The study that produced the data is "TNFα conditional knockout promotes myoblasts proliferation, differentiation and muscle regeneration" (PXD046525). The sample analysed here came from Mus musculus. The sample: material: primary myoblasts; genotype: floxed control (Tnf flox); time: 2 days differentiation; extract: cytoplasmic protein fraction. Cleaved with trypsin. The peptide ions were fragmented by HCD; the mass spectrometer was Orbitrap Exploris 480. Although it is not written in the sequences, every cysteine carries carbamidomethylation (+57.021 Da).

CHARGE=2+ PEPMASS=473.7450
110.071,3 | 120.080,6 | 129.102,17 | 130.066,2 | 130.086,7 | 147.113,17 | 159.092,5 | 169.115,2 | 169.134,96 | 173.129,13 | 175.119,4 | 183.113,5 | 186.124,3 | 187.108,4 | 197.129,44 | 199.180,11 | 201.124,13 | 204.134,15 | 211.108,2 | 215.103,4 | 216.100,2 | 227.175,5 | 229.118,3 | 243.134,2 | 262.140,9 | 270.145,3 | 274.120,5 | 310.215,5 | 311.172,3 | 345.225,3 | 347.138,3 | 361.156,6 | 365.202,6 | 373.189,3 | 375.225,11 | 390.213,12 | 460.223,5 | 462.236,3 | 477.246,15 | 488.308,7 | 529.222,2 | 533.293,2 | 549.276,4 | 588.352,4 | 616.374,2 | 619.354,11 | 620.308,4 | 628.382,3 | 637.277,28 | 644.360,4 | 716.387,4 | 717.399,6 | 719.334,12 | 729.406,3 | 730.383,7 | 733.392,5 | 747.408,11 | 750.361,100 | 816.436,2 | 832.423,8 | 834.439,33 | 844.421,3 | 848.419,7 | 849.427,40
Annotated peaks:
y1-H2O	129.102
y1-NH3	130.086
y1	147.113
imm. W	159.092
a2	169.134
y2-H2O	186.124
y2-NH3	187.108
b2	197.129
y2	204.134
int LC	274.120
b3	310.215
int LCS	361.156
y3-NH3	373.189
y3	390.213
y4-NH3	460.223
y4	477.246
y5	637.277
y6	750.361
y7	849.427
Rank 1: PVLCSWGK (confidence 0.99)
Modifications: only the fixed ones
Chemical formula: C43H67N11O11S
Monoisotopic mass: 945.4742 Da
Precursor error: +1.3 ppm
Matched intensity: 62%
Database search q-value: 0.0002
Measured neutral mass: 945.475 Da
Peptide ends: one end was not made by the enzyme